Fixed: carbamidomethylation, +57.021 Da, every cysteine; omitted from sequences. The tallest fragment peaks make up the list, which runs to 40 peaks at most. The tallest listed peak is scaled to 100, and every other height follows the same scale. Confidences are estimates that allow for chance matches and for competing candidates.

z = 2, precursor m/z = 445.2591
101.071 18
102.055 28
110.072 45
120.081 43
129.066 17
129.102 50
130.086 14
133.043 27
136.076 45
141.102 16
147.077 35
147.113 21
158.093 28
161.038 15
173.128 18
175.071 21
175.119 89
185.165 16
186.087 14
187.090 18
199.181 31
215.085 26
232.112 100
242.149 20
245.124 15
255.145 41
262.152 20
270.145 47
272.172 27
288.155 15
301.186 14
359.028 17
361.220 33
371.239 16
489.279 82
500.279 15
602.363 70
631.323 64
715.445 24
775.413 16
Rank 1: SSLIQVSR
P(correct): 99%
Mods: none
Elemental formula: C37H68N12O13
Mass error: +0.9 ppm
Explained intensity: 39%
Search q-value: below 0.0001
Organism: Bordetella bronchiseptica
Residues the ladder does not order: none
Labelled peaks:
175.119: y1
489.279: y4
602.363: y5
270.145: b3-H2O
147.077: a2
361.220: y3
158.093: y1-NH3
715.445: y6
175.071: b2
262.152: y2
101.071: imm Q
245.124: y2-NH3
288.155: b3

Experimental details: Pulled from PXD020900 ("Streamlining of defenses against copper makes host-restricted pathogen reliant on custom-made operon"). Sample from Bordetella bronchiseptica. The protease used was trypsin. Acquired on Q Exactive.